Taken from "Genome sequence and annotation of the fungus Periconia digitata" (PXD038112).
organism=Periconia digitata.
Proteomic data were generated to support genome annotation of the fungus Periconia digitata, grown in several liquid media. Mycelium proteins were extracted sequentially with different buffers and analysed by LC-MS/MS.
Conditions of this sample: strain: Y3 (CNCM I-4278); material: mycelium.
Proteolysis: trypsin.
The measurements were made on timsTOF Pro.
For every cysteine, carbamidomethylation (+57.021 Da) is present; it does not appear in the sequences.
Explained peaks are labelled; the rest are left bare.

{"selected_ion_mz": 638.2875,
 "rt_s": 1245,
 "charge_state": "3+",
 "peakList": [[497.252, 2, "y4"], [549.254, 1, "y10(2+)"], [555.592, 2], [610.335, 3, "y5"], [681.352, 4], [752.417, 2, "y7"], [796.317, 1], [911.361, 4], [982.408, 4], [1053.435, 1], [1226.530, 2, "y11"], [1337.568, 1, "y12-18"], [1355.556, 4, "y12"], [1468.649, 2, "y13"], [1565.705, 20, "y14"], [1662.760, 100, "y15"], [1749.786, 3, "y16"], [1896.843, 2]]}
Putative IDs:
- YSPPLEEDDDAALNHAR: 0.99
Modified residues: none; Formula: C81H121N23O31; Intensity explained: 88%; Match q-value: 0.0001; Protein: Septin-type G domain-containing protein (PDIGIT_LOCUS3028, A0A9W4U7V6); Organism: Periconia digitata; Neutral mass: 1911.841 Da; Cleavage: one end was not made by the enzyme